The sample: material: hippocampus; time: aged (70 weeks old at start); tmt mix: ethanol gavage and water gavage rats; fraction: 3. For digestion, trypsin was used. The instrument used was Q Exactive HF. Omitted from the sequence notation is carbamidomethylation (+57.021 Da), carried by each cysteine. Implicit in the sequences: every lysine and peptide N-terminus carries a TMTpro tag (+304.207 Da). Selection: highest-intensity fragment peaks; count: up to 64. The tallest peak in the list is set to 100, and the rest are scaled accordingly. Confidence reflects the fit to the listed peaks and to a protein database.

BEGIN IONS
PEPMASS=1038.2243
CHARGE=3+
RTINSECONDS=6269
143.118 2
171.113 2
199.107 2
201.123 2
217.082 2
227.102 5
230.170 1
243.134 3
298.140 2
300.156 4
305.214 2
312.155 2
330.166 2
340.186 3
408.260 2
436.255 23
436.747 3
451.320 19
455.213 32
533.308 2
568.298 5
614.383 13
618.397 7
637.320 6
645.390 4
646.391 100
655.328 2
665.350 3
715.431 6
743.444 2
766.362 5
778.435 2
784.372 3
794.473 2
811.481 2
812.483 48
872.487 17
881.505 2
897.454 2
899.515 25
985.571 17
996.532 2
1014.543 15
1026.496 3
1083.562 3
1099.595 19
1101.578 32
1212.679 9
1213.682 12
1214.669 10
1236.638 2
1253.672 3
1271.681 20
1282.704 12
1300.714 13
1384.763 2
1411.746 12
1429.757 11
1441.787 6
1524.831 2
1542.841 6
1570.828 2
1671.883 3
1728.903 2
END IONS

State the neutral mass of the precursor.
(m/z − 1.00728) × 3 = 3111.651 Da.

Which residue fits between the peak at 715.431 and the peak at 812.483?
The distance between the peaks is 97.052, which fits the residue mass of proline (P), 97.053.

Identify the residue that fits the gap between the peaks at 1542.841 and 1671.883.
Gap of 129.042 observed, consistent with residue mass 129.043 for glutamate (E).

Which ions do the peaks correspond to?
143.12 int(GL-CO), 171.11 int(GL), 199.11 int(PT), 201.12 int(LS), 217.08 int(SE), 227.10 int(PE), 243.13 int(EL), 300.16 int(LEG), 305.21 whole tag, 312.16 int(LSE-H2O), 330.17 int(LSE), 340.19 int(IPE), 408.26 a1, 436.26 b1, 451.32 y1, 455.21 int(PELD), 533.31 b2, 568.30 int(PELDL), 614.38 y2, 618.40 a3, 646.39 b3, 655.33 int(PELDLS), 665.35 int(PIPELD), 715.43 y3, 743.44 b4, 794.47 y4-H2O, 812.48 y4, 872.49 b5, 881.51 y5-H2O, 899.52 y5, 985.57 b6, 996.53 y6-H2O, 1014.54 y6, 1083.56 y7-H2O, 1101.58 y7, 1213.68 b8, 1214.67 y8, 1253.67 y9-H2O, 1271.68 y9, 1282.70 b9-H2O, 1300.71 b9, 1384.76 y10, 1411.75 b10-H2O, 1429.76 b10, 1441.79 y11, 1524.83 b11-H2O, 1542.84 b11, 1570.83 y12, 1671.88 b12, 1728.90 b13

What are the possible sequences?
1) MPIPELDLSELEGLGLSDSPTYK (99%)

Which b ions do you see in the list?
b1, b2, b3, b4, b5, b6, b8, b9, b10, b11, b12 and b13.